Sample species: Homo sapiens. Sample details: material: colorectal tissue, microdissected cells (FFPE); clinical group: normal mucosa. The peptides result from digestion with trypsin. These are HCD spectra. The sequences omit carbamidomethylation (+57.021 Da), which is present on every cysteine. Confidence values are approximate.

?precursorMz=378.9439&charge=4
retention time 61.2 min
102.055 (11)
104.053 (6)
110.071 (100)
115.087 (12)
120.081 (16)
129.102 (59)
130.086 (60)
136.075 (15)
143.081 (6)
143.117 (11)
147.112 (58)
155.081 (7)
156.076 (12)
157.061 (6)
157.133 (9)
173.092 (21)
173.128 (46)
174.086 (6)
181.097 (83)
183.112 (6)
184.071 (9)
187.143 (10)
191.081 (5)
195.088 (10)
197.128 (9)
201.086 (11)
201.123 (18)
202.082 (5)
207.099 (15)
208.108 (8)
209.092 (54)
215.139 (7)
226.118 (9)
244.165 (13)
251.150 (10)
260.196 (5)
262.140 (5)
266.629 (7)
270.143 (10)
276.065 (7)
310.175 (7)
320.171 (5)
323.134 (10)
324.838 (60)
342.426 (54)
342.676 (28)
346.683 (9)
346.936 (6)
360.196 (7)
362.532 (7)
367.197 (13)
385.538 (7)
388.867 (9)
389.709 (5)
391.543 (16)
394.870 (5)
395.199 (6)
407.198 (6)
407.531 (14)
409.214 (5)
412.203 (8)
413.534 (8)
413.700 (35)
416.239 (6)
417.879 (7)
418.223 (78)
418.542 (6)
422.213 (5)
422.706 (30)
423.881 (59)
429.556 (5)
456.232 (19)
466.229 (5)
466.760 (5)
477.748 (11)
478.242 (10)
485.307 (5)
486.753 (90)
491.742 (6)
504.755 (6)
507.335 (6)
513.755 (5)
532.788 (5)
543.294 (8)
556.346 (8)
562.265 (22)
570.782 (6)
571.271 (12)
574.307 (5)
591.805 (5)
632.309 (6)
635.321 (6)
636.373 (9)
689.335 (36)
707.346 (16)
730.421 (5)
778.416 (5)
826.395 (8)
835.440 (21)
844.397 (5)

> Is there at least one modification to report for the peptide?
The answer is no.

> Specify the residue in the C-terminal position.
Lysine, symbol K.

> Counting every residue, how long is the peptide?
Peptide length = 14 residues.

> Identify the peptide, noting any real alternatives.
EPNSLHGGVRGFDK (prob. 0.99)

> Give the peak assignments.
102.055 a1, 110.071 imm. H, 120.081 imm. F, 129.102 y1-H2O, 130.086 y1-NH3, 147.112 y1, 209.092 b2-H2O, 262.140 y2, 323.134 b3-H2O, 324.838 y9(3+), 346.683 y13(4+), 346.936 y13(4+) 13C, 362.532 y10(3+), 389.709 y7(2+), 391.543 y11(3+), 395.199 internal SLHG, 417.879 b12(3+), 418.223 y8(2+), 429.556 y12(3+), 466.229 y4, 477.748 y9-H2O(2+), 478.242 y9-NH3(2+), 486.753 y9(2+), 543.294 y10(2+), 635.321 y12-NH3(2+), 778.416 y7, 835.440 y8